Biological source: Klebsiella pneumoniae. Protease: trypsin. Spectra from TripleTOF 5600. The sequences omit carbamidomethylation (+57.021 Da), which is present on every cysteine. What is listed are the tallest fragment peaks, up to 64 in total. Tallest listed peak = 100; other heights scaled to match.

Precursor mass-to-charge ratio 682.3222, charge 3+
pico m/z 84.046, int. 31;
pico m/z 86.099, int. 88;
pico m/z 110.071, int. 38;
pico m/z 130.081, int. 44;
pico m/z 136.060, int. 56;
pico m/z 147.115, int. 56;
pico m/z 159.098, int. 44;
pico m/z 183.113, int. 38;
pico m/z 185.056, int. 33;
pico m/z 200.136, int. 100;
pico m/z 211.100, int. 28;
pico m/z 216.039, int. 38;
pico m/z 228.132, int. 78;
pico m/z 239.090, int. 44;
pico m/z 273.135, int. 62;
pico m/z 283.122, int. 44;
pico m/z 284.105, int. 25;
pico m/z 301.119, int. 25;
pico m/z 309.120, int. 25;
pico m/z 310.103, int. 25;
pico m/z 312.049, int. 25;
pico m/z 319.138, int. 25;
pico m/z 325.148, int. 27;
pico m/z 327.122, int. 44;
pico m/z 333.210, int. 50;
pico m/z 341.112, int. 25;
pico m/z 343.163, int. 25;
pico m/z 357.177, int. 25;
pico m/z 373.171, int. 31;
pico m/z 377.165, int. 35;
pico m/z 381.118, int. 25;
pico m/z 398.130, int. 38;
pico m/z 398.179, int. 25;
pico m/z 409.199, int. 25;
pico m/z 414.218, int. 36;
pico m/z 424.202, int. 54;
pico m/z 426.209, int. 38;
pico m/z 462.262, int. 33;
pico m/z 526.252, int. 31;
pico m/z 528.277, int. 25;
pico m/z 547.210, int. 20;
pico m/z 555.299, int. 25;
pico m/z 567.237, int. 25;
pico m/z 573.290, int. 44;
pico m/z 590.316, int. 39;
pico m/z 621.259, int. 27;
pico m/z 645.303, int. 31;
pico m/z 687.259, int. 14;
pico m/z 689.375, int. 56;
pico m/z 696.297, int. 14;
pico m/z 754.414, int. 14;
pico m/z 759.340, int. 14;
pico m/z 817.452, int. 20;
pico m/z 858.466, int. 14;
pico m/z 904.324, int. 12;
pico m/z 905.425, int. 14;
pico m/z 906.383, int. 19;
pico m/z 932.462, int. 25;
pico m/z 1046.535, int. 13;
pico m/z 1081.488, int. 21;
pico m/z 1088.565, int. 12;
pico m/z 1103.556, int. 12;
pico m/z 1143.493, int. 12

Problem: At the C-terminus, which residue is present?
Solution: K = lysine.

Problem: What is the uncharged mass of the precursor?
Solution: 2043.945 Da; that is (m/z − 1.00728) times 3.

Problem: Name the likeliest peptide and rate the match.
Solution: NINWLDGEGNDQVQESVK
Reliability: confident, 99%
Competing matches: n/a

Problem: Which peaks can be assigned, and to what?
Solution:
200.136	a2
86.099	L/I immonium
228.132	b2
147.115	y1
689.375	y6
333.210	y3
573.290	y5-NH3
590.316	y5
462.262	y4
645.303	y12++
84.046	E-H2O immonium
325.148	b3-NH3
343.163	DQV internal
357.177	VQE internal
932.462	y8
817.452	y7

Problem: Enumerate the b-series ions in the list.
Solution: b2.

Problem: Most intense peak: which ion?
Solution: m/z: 200.136 | Ion: a2 | Description: the first 2 residues (NI), charge 1+, minus CO

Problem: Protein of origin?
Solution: nitrate reductase (quinone) (BL124_00017120, A0A422ZS76), residues 1230 to 1247; number of other genes with the same peptide: 10.